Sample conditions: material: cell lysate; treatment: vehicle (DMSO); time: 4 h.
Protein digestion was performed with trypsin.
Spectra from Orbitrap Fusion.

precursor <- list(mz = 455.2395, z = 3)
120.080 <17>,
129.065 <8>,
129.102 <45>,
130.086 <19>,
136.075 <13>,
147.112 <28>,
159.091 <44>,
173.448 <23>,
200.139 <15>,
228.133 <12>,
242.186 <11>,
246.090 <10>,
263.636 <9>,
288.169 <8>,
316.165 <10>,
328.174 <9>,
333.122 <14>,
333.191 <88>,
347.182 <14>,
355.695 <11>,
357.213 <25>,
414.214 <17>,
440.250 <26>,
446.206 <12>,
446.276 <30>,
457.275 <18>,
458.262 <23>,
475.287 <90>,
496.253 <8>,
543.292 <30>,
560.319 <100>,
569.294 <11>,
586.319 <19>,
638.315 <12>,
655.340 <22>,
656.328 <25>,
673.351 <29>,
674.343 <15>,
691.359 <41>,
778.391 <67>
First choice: KLDTQSMNLWK, 99%
Elemental formula: C60H98N16O18S
Monoisotopic mass: 1362.6966 Da
Error: +0.1 ppm
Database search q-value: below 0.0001
Source protein: Uroporphyrinogen decarboxylase (ABID13_002836, A0A3E2VSA2)
Neutral mass: 1362.697 Da
Residues whose order the peaks leave open: K1-L2
Interpreted peaks:
129.102	y1-H2O
130.086	y1-NH3
147.112	y1
159.091	immonium W
200.139	int. NL-CO
228.133	int. NL
242.186	b2
246.090	int. MN
316.165	y2-NH3
328.174	b6-H2O++
333.122	int. SMN
333.191	y2
357.213	b3
414.214	int. NLW
440.250	b4-H2O
446.206	int. SMNL
446.276	y3
458.262	b4
543.292	y4-NH3
560.319	y4
569.294	b5-NH3
586.319	b5
655.340	b6-H2O
656.328	b6-NH3
673.351	b6
691.359	y5
778.391	y6